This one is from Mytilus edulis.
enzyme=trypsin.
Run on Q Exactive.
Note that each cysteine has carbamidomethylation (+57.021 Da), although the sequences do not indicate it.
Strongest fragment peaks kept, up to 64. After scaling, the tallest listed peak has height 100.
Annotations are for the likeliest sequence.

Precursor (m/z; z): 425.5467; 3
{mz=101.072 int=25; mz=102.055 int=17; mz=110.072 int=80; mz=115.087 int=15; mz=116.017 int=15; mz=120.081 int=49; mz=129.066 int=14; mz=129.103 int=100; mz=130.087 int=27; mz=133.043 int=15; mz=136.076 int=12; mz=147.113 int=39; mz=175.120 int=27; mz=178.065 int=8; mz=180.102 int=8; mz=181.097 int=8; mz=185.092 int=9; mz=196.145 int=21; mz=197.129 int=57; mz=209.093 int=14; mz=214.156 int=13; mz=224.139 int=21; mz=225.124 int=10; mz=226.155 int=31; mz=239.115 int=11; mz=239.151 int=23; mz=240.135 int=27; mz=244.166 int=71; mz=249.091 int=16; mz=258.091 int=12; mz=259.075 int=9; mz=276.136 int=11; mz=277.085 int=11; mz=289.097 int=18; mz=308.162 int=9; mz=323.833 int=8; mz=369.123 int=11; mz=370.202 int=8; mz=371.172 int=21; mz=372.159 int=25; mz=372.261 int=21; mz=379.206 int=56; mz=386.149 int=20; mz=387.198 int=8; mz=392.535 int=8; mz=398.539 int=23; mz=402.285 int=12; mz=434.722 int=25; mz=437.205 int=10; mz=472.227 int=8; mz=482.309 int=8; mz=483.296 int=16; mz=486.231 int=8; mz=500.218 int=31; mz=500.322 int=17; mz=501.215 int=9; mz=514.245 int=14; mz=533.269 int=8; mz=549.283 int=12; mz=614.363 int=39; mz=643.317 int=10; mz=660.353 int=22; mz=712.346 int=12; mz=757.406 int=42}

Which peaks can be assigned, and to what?
147.113 → y1 +K
244.166 → y2 +P
372.261 → y3 +K
500.322 → y4 +Q
660.353 → y5 +C
757.406 → y6 +P
379.206 → y6++
129.103 → y1-H2O
130.087 → y1-NH3
226.155 → y2-H2O
482.309 → y4-H2O
483.296 → y4-NH3
643.317 → y5-NH3
434.722 → y7-H2O++
224.139 → b2-H2O
225.124 → b2-NH3
371.172 → b3-H2O
372.159 → b3-NH3
500.218 → b4-H2O
101.072 → a1
214.156 → a2
386.149 → int(PCQ)
514.245 → int(PCQK)
102.055 → immonium E
133.043 → immonium C(cam)

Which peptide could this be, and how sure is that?
QLM[Oxidation]EPCQKPK
Confidence: 99%